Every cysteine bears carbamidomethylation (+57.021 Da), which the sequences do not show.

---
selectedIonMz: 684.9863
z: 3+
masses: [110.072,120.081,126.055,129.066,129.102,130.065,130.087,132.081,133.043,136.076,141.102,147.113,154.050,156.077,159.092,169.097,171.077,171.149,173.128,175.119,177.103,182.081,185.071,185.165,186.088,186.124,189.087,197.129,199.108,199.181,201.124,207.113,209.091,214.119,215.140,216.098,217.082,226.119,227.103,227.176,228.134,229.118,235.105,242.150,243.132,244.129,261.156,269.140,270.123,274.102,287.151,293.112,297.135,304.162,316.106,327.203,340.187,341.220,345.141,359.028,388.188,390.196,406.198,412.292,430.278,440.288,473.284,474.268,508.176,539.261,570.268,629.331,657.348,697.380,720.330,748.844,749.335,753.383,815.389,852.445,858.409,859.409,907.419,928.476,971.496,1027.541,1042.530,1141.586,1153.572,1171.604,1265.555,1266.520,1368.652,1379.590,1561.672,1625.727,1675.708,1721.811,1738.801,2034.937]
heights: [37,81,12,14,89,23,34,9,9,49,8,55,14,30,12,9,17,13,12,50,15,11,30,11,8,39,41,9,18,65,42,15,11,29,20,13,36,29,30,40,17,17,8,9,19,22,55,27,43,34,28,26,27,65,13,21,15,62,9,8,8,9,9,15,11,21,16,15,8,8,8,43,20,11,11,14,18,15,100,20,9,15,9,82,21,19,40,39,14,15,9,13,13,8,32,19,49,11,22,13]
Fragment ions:
129.102  y1-H2O
130.087  y1-NH3
133.043  immonium C(cam)
136.076  immonium Y
147.113  y1
159.092  immonium W
244.129  y2-NH3
261.156  y2
287.151  a2
297.135  b2-H2O
474.268  y4
539.261  b4-H2O
570.268  y9 2+
748.844  y12 2+
1561.672  b12-H2O
1625.727  y13
1675.708  b13-H2O
1738.801  y14
Leading candidate: QWLEEIDRYACDNVNK
Match confidence: near certain, 99%
Modified residues: only the fixed ones; Chemical formula: C88H133N25O30S; Calculated monoisotopic mass: 2051.9371 Da; Backbone bonds with an ion: 7 of 15; Neutral mass: 2051.937 Da; Residues the ladder does not order: Q1-W2, E5-D7, R8-D12, N13-V14

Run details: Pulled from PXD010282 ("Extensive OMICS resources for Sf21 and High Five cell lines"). Species listed for the study: Spodoptera frugiperda and Trichoplusia ni. Sample conditions: strain: Sf21; material: cells; extract: tryptic peptides, high pH reversed-phase prefractionated; method: MaxQuant Andromeda peak list, HCD FTMS. The protease used was trypsin. Fragment m/z values are singly charged equivalents where a charge could be assigned, and as recorded otherwise.